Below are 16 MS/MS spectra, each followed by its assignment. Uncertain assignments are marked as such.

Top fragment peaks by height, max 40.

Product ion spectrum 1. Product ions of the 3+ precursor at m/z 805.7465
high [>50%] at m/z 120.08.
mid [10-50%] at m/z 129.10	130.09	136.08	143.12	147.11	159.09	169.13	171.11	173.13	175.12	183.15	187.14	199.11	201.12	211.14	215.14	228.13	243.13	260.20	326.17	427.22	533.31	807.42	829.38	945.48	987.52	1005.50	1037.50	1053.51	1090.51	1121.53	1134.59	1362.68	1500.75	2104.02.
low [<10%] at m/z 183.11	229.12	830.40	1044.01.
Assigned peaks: 147.11 y(1), 260.20 y(2), 187.14 y(3)++, 533.31 y(4), 1362.68 y(12), 945.48 y(16)++, 2104.02 y(18), 199.11 b(2), 427.22 b(4), 129.10 y(1)-H2O, 130.09 y(1)-NH3, 1044.01 y(18)-NH3++, 171.11 a(2), 326.17 internal-PID, 136.08 Y immonium
Peptide call: TPIDVINYHSQESDGLIC[Carbamidomethyl]LLK
Reliability: good, 90%
Molecular formula: C106H171N27O35S
Precursor mass error: +1.0 ppm
Explained intensity: 41%
Backbone bonds with an ion: 9 of 20
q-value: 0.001
Measured neutral mass: 2414.218 Da

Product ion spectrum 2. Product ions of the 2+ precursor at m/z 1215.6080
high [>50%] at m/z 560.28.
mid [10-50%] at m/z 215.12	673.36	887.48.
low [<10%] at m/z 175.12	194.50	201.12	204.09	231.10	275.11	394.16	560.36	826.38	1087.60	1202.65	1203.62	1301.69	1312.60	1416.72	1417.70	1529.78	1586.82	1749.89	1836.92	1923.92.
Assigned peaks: 175.12 y(1), 560.28 y(6), 673.36 y(7), 887.48 y(9), 1087.60 y(11), 1202.65 y(12), 1301.69 y(13), 1416.72 y(14), 1529.78 y(15), 1586.82 y(16), 1749.89 y(17), 1836.92 y(18), 1923.92 y(19), 231.10 b(2), 394.16 b(3), 215.12 y(2)-NH3, 201.12 internal-LS
Peptide call: TEYLSSYGLDVDSITLIPGSSGR
Reliability: firm, 99%
Molecular formula: C106H168N26O39
Precursor mass error: +2.2 ppm
Explained intensity: 90%
Backbone bonds with an ion: 15 of 22
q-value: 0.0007
Measured neutral mass: 2429.201 Da

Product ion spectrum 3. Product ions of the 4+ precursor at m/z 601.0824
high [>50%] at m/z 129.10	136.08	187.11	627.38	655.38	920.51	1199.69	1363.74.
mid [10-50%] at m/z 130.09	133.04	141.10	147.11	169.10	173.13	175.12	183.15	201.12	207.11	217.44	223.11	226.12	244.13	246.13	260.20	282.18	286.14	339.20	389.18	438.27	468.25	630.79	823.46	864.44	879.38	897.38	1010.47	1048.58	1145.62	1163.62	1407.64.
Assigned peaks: 147.11 y(1), 468.25 y(4), 823.46 y(7), 920.51 y(8), 1048.58 y(9), 1163.62 y(10), 1363.74 y(12), 129.10 y(1)-H2O, 130.09 y(1)-NH3, 1145.62 y(10)-H2O, 187.11 a(2), 339.20 internal-PIGA, 438.27 internal-PIGAV, 133.04 C(cam) immonium
Peptide call: DVPIGAVIC[Carbamidomethyl]ITVDKPELISSFK
Reliability: good, 90%
Molecular formula: C109H181N25O33S
Precursor mass error: +1.3 ppm
Explained intensity: 43%
Backbone bonds with an ion: 7 of 21
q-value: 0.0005
Measured neutral mass: 2400.300 Da

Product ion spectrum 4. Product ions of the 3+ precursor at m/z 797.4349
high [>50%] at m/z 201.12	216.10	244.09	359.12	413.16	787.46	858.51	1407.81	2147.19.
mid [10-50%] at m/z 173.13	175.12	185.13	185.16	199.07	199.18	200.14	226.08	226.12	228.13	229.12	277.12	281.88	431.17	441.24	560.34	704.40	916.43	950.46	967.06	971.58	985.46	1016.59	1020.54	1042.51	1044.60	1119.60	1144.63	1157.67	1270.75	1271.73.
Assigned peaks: 1044.60 y(9), 1157.67 y(10), 1270.75 y(11), 1407.81 y(12), 704.40 y(12)++, 967.06 y(17)++, 1016.59 y(18)++, 2147.19 y(19), 244.09 b(2), 359.12 b(3), 787.46 y(14)-H2O++, 226.08 b(2)-H2O, 216.10 a(2), 173.13 internal-LS-CO, 185.13 internal-LA, 200.14 internal-NL-CO, 201.12 internal-LS, 228.13 internal-NL, 229.12 internal-VE, 441.24 internal-VNLN
Peptide call: NEDVNLNLAHLLNILSELVEK
Reliability: good, 90%
Molecular formula: C105H176N28O35
Precursor mass error: -1.0 ppm
Explained intensity: 61%
Backbone bonds with an ion: 7 of 20
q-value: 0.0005
Measured neutral mass: 2389.283 Da

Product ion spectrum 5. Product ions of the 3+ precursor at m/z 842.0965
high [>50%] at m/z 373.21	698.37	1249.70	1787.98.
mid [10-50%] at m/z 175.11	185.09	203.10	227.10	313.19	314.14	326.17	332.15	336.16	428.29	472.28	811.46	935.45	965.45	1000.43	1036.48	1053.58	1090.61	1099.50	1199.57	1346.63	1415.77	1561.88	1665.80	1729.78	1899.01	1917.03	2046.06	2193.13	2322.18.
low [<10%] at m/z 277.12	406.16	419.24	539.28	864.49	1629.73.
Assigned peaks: 373.21 y(3), 472.28 y(4), 698.37 y(6), 811.46 y(7), 1053.58 y(9), 1249.70 y(11), 1561.88 y(14), 1787.98 y(16), 1917.03 y(17), 2046.06 y(18), 2193.13 y(19), 2322.18 y(20), 203.10 b(2), 332.15 b(3), 1899.01 y(17)-H2O, 185.09 b(2)-H2O, 314.14 b(3)-H2O, 175.11 a(2), 227.10 internal-EP, 277.12 internal-EF, 313.19 internal-PSK, 326.17 internal-PVE, 406.16 internal-EFE, 539.28 internal-PEPSK
Peptide call: TTEFEEPEPSKPVELIPEVPEK
Reliability: firm, 99%
Molecular formula: C114H178N24O40
Precursor mass error: +1.8 ppm
Explained intensity: 72%
Backbone bonds with an ion: 12 of 21
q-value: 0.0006
Measured neutral mass: 2523.268 Da

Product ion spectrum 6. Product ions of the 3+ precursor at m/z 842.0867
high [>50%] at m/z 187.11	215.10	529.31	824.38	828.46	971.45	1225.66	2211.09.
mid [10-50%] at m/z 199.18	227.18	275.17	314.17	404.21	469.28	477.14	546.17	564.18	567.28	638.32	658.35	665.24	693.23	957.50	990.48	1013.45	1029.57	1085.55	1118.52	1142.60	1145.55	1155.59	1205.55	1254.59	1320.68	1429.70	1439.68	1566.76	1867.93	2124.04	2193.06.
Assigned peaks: 529.31 y(5), 658.35 y(6), 828.46 y(8), 957.50 y(9), 1085.55 y(10), 1429.70 y(13), 1566.76 y(14), 1867.93 y(17), 2124.04 y(20), 2211.09 y(21), 1155.59 y(22)++, 215.10 b(2), 314.17 b(3), 1439.68 b(14), 2193.06 y(21)-H2O, 187.11 a(2)
Peptide call: DVVSGAQTSLHC[Carbamidomethyl]ALQEGIEPLSGR
Reliability: good, 90%
Molecular formula: C105H174N32O38S
Precursor mass error: -0.2 ppm
Explained intensity: 52%
Backbone bonds with an ion: 11 of 23
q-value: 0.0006
Measured neutral mass: 2523.238 Da

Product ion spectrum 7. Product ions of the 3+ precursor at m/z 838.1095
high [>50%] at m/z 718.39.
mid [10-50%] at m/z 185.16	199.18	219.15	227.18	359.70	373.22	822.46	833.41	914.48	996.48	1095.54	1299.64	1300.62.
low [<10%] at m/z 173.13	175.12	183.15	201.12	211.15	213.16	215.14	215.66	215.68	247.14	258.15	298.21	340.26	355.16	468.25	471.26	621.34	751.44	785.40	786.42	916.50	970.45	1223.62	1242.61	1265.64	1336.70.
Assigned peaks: 175.12 y(1), 373.22 y(3), 621.34 y(5), 718.39 y(6), 359.70 y(6)++, 833.41 y(7), 996.48 y(8), 1095.54 y(9), 1242.61 y(10), 1299.64 y(11), 213.16 b(2), 185.16 a(2), 173.13 internal-SI-CO, 199.18 internal-LL-CO, 201.12 internal-SI, 219.15 internal-FV-CO, 227.18 internal-LL, 247.14 internal-FV, 258.15 internal-SIG, 355.16 internal-PQE, 468.25 internal-PQEL
Peptide call: LVSIGYPQELLGFVYDPTFPTR
Reliability: good, 90%
Molecular formula: C120H178N26O33
Precursor mass error: +0.7 ppm
Explained intensity: 74%
Backbone bonds with an ion: 10 of 21
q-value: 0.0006
Measured neutral mass: 2511.307 Da

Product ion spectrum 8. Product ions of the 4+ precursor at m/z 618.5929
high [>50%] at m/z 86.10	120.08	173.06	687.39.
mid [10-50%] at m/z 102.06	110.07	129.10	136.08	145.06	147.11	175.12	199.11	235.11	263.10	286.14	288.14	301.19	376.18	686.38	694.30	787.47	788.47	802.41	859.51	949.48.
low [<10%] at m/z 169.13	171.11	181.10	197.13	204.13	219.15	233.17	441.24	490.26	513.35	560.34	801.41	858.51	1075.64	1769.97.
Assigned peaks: 147.11 y(1), 204.13 y(2), 513.35 y(5), 1769.97 y(15), 129.10 y(1)-H2O, 288.14 b(3)-H2O, 86.10 L/I immonium, 110.07 H immonium, 120.08 F immonium, 136.08 Y immonium
Peptide call: ASFVPTVC[Carbamidomethyl]VNYQHLITKPVLGK
Reliability: tentative, 60%
Close rivals: anything else - tentative, 40%
Measured neutral mass: 2470.342 Da

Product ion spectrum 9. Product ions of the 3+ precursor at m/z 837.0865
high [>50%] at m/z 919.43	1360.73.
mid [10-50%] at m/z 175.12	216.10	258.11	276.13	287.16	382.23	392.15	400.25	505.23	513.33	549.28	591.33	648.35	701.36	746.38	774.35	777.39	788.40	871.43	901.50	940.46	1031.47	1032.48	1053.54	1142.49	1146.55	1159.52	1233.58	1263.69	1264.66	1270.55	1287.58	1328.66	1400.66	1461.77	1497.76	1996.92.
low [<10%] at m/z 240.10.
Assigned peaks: 175.12 y(1), 701.36 y(6), 788.40 y(7), 919.43 y(8), 1146.55 y(10), 1233.58 y(11), 774.35 b(6), 1328.66 y(12)-H2O, 1032.48 b(8)-H2O
Peptide call: [Acetyl]-AEQQQFYLLLSNLMSPDNTVR
Reliability: good, 90%
Molecular formula: C110H173N29O36S
Precursor mass error: +2.3 ppm
Explained intensity: 22%
Backbone bonds with an ion: 7 of 20
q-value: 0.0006
Measured neutral mass: 2508.238 Da

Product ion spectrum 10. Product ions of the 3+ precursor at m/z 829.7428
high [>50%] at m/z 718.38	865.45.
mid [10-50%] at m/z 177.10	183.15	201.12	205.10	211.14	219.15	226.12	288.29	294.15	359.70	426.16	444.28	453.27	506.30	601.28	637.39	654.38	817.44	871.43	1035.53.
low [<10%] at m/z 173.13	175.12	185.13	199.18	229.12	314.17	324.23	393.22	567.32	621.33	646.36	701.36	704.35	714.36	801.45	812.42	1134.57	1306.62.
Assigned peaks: 294.15 y(2), 393.22 y(3), 506.30 y(4), 621.33 y(5), 718.38 y(6), 359.70 y(6)++, 865.45 y(7), 205.10 b(2), 654.38 y(6)-CH4SO, 701.36 y(6)-NH3, 801.45 y(7)-CH4SO, 1306.62 y(12)-CH4SO, 177.10 a(2), 183.15 internal-PI-CO, 185.13 internal-AL, 201.12 internal-DI-CO, 211.14 internal-PI, 229.12 internal-DI, 314.17 internal-LEA, 324.23 internal-PIL, 453.27 internal-EPIL, 637.39 internal-PILEAL
Peptide call: GFEPILEALFGEDGFFPDIVM[Oxidation]K
Reliability: good, 90%
Molecular formula: C118H171N23O34S
Precursor mass error: -0.6 ppm
Explained intensity: 66%
Backbone bonds with an ion: 7 of 21
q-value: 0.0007
Measured neutral mass: 2486.207 Da

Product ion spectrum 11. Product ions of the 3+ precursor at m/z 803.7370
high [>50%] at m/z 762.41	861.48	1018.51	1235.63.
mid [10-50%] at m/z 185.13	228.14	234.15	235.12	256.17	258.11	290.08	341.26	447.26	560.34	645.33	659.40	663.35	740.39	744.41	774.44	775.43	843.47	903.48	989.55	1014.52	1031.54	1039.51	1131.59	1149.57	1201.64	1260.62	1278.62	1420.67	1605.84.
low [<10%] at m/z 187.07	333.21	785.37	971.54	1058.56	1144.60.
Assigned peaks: 234.15 y(2), 333.21 y(3), 447.26 y(4), 560.34 y(5), 659.40 y(6), 774.44 y(7), 903.48 y(8), 1018.51 y(9), 1131.59 y(10), 1260.62 y(11), 1420.67 y(12), 235.12 b(2), 663.35 b(6), 762.41 b(7), 861.48 b(8), 989.55 b(9), 1149.57 b(10), 1278.62 b(11), 645.33 b(6)-H2O, 744.41 b(7)-H2O, 843.47 b(8)-H2O, 971.54 b(9)-H2O, 228.14 internal-VQ, 290.08 internal-C[Carbamidomethyl]E
Peptide call: HPLVESVVQC[Carbamidomethyl]EIDEDVINVSK
Reliability: firm, 99%
Molecular formula: C103H169N27O37S
Precursor mass error: -0.1 ppm
Explained intensity: 65%
Backbone bonds with an ion: 15 of 20
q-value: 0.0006
Measured neutral mass: 2408.189 Da

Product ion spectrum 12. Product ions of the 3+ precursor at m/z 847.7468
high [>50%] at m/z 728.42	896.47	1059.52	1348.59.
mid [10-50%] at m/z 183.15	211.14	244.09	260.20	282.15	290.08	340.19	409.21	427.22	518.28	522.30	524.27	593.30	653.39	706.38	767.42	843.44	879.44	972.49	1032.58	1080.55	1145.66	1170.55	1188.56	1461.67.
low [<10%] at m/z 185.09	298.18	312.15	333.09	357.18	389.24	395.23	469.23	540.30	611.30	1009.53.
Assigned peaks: 260.20 y(2), 389.24 y(3), 518.28 y(4), 728.42 y(6), 843.44 y(7), 972.49 y(8), 1059.52 y(9), 1188.56 y(10), 1348.59 y(11), 1461.67 y(12), 185.09 b(2), 282.15 b(3), 395.23 b(4), 524.27 b(5), 611.30 b(6), 1080.55 b(10), 1170.55 y(10)-H2O, 593.30 b(6)-H2O, 706.38 b(7)-H2O, 183.15 internal-PI-CO, 211.14 internal-PI, 244.09 internal-NE, 290.08 internal-C[Carbamidomethyl]E, 340.19 internal-PIE, 357.18 internal-LNE, 427.22 internal-PIES, 469.23 internal-PIEE, 653.39 internal-PIESLL
Peptide call: [Acetyl]-AAPIESLLNEIC[Carbamidomethyl]ESEDPIEELK
Reliability: firm, 99%
Molecular formula: C109H177N25O42S
Precursor mass error: -0.7 ppm
Explained intensity: 80%
Backbone bonds with an ion: 15 of 21
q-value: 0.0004
Measured neutral mass: 2540.219 Da

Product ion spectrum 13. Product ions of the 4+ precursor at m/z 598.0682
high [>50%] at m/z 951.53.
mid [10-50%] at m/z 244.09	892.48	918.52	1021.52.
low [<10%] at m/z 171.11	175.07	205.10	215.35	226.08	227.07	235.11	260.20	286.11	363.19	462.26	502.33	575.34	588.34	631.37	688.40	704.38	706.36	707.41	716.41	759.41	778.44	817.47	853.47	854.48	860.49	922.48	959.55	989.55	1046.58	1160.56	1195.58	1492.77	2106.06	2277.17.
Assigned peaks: 588.34 y(6), 716.41 y(7), 853.47 y(8), 1492.77 y(14), 2106.06 y(19), 759.41 y(21)+++, 171.11 b(2)
Peptide call: IGIAEYHLHNFVAAHQALTAGR
Reliability: good, 90%
Molecular formula: C108H165N33O29
Precursor mass error: -0.6 ppm
Explained intensity: 12%
Backbone bonds with an ion: 7 of 21
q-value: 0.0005
Measured neutral mass: 2388.244 Da

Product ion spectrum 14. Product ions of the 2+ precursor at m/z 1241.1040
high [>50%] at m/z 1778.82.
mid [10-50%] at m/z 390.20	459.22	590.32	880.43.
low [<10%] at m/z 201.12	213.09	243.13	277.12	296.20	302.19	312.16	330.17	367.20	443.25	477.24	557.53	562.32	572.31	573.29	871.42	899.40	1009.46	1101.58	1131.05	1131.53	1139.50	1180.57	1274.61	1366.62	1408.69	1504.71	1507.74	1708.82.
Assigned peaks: 880.43 y(7), 1009.46 y(8), 1366.62 y(11), 1778.82 y(15), 201.12 b(2), 443.25 b(4), 590.32 b(5), 296.20 b(3)-H2O, 572.31 b(5)-H2O, 213.09 internal-PD, 243.13 internal-LE, 277.12 internal-EF, 312.16 internal-SLE-H2O, 330.17 internal-SLE, 390.20 internal-LEF, 477.24 internal-SLEF
Peptide call: LSLEFIPDTVDLEEPFDITC[Carbamidomethyl]K
Reliability: good, 90%
Molecular formula: C112H173N23O38S
Precursor mass error: -4.0 ppm
Explained intensity: 70%
Backbone bonds with an ion: 7 of 20
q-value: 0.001
Measured neutral mass: 2480.193 Da

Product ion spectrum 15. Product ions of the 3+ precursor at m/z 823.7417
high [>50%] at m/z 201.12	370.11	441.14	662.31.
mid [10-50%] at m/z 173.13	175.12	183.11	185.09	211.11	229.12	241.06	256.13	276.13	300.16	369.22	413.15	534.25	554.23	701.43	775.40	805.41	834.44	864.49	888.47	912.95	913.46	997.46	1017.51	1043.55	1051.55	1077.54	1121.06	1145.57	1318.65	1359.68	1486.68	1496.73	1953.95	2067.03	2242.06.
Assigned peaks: 175.12 y(1), 534.25 y(4), 662.31 y(5), 775.40 y(6), 888.47 y(7), 1017.51 y(8), 1145.57 y(9), 1359.68 y(11), 1496.73 y(12), 805.41 y(13)++, 912.95 y(15)++, 1953.95 y(16), 2067.03 y(17), 1077.54 y(18)++, 1121.06 y(19)++, 229.12 b(2), 211.11 b(2)-H2O, 201.12 a(2)
Peptide call: EVSSLESQLHDVQELLQEETR
Reliability: firm, 99%
Molecular formula: C103H169N29O41
Precursor mass error: +0.1 ppm
Explained intensity: 49%
Backbone bonds with an ion: 15 of 20
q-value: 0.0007
Measured neutral mass: 2468.203 Da

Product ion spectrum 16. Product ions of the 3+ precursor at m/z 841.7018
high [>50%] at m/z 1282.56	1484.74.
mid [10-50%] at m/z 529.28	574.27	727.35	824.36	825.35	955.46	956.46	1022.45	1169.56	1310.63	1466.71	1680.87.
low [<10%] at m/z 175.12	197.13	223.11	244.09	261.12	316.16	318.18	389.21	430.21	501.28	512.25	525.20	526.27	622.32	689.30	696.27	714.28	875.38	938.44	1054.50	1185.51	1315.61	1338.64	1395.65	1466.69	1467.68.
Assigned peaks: 175.12 y(1), 574.27 y(4), 689.30 y(5), 875.38 y(6), 1022.45 y(7), 1185.51 y(8), 1282.56 y(9), 1395.65 y(10), 1466.69 y(11), 223.11 a(2)
Peptide call: YSNEDTM[Oxidation]TVALPYFWDHFDR
Reliability: good, 90%
Molecular formula: C115H155N27O36S
Precursor mass error: -0.5 ppm
Explained intensity: 27%
Backbone bonds with an ion: 9 of 19
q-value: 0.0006
Measured neutral mass: 2522.084 Da

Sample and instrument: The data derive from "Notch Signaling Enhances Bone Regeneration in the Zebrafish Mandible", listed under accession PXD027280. This one is from Danio rerio. The study asks how Notch signaling affects bone regeneration after mandibular injury in zebrafish, using pharmacological Notch inhibition and conditional transgenic Notch stimulation. Proteomics of the regenerating mandible tissue was used to examine how Notch shapes the metabolic landscape of the callus. Digestion: trypsin. The instrument in this experiment was Q Exactive HF. Fragment m/z values are singly charged equivalents where a charge could be assigned, and as recorded otherwise.